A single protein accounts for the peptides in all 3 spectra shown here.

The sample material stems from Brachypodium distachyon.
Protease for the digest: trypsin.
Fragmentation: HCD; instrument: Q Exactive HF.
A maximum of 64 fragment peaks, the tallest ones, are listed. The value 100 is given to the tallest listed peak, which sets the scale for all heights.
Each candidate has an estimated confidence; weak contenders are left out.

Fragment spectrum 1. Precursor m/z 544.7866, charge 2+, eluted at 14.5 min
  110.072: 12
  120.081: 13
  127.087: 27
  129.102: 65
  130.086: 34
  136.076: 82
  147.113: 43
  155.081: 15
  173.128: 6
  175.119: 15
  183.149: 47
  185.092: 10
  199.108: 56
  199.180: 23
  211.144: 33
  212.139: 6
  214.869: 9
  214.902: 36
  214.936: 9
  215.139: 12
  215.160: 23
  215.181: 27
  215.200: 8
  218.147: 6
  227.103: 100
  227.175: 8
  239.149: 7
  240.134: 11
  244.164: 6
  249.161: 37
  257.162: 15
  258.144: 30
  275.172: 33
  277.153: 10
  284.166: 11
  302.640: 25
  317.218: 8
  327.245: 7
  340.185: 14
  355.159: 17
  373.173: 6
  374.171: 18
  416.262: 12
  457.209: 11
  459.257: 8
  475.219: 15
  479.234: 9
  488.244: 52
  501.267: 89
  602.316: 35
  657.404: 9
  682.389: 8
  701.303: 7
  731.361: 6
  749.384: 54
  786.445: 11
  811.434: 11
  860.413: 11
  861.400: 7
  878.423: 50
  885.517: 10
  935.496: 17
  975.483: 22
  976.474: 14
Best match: LPEFTPEQK [very strong, 99%]
Labelled peaks: 227.103 = internal PE | 501.267 = y4 | 129.102 = y1-H2O | 199.108 = internal TP | 749.384 = y6 | 488.244 = y8++ | 878.423 = y7 | 183.149 = a2 | 147.113 = y1 | 602.316 = y5 | 130.086 = y1-NH3 | 275.172 = y2 | 211.144 = b2 | 258.144 = y2-NH3 | 975.483 = y8 | 374.171 = internal PEF | 355.159 = internal PEQ | 475.219 = internal PEFT | 257.162 = y2-H2O | 340.185 = b3 | 120.081 = imm F | 860.413 = y7-H2O | 479.234 = y8-H2O++ | 861.400 = y7-NH3

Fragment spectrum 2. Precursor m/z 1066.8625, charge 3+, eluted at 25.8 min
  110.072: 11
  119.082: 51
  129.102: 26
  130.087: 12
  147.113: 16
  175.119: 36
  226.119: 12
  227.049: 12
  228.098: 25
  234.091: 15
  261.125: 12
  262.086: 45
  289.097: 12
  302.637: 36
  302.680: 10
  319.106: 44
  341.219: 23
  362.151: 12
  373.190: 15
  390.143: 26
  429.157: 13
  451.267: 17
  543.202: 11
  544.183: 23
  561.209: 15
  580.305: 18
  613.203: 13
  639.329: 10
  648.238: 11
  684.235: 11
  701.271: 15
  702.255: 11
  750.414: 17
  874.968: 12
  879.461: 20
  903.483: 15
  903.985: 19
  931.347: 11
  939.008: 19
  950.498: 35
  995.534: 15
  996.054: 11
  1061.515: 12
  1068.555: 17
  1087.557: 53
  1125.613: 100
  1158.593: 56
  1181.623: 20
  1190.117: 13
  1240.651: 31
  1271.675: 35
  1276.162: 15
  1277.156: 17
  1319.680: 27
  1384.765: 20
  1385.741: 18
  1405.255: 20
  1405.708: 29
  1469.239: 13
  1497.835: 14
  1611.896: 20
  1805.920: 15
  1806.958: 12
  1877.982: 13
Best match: TC(cam)GAGNSATEPYIAGHNLLLAHAEAVELYR [very strong, 99%]
Labelled peaks: 1125.613 = y20++ | 1158.593 = y10 | 1087.557 = y9 | 262.086 = b2 | 319.106 = b3 | 175.119 = y1 | 950.498 = y8 | 1271.675 = y11 | 1240.651 = y22++ | 1319.680 = y24++ | 390.143 = b4 | 544.183 = b6-NH3 | 341.219 = internal NLL | 1384.765 = y12 | 879.461 = y7 | 1181.623 = y21-NH3++ | 1611.896 = y14 | 939.008 = y17++ | 903.985 = y16++ M+1 | 580.305 = y4 | 750.414 = y6 | 1068.555 = y19-NH3++ | 451.267 = y3 | 561.209 = b6 | 995.534 = y18++ | 1276.162 = y23++ | 234.091 = a2 | 903.483 = y16++ | 701.271 = b8-H2O | 1497.835 = y13 | 1190.117 = y21++ | 429.157 = b5-H2O | 1469.239 = y28++ | 362.151 = a4 | 289.097 = internal C(cam)GA | 261.125 = internal PY | 874.968 = y15++ | 702.255 = b8-NH3 | 110.072 = imm H | 543.202 = b6-H2O | 648.238 = b7 | 931.347 = b10-H2O | 639.329 = internal PYIAGH

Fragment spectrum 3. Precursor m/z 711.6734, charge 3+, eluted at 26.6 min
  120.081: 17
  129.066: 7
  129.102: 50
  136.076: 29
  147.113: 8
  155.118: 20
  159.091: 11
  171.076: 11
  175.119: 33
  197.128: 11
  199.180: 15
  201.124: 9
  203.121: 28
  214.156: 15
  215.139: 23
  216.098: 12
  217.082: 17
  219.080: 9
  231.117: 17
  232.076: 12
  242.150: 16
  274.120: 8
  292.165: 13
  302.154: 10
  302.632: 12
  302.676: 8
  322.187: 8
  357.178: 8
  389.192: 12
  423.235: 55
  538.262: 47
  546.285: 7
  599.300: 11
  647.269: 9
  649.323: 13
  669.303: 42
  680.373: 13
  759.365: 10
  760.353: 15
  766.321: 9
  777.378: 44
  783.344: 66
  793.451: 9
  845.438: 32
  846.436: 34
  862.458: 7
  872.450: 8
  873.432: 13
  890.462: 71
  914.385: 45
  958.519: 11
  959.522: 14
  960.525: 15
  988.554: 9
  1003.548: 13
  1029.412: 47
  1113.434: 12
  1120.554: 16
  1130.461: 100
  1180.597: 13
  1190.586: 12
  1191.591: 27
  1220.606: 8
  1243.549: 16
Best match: YKEDLQLITDMNMDTFR [very strong, 99%]
Labelled peaks: 1130.461 = y9 | 890.462 = b7 | 783.344 = y6 | 423.235 = y3 | 1029.412 = y8 | 538.262 = y4 | 914.385 = y7 | 777.378 = b6 | 669.303 = y5 | 175.119 = y1 | 136.076 = imm Y | 215.139 = internal IT | 217.082 = internal TD | 120.081 = imm F | 242.150 = internal LQ | 1243.549 = y10 | 760.353 = b6-NH3 | 214.156 = internal LQ-CO | 292.165 = b2 | 1003.548 = b8 | 649.323 = b5 | 873.432 = b7-NH3 | 1113.434 = y9-NH3 | 389.192 = b6++ | 197.128 = internal IT-H2O | 759.365 = b6-H2O | 766.321 = y6-NH3 | 872.450 = b7-H2O | 322.187 = y2 | 357.178 = internal DLQ
Probable second peptide in the scan: VMAC(cam)IGELLEER, 2+, precursor 710.36. Ions: 231.117 = b2 | 302.154 = b3 | 546.285 = y4 | 845.438 = y7 | 958.519 = y8

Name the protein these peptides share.
Beta-glucosidase (LOC100822045, I1I8G4).

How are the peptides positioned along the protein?
YKEDLQLITDMNMDTFR (91-107), TCGAGNSATEPYIAGHNLLLAHAEAVELYR (225-254), LPEFTPEQK (320-328).

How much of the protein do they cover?
56 of 508 residues (11%).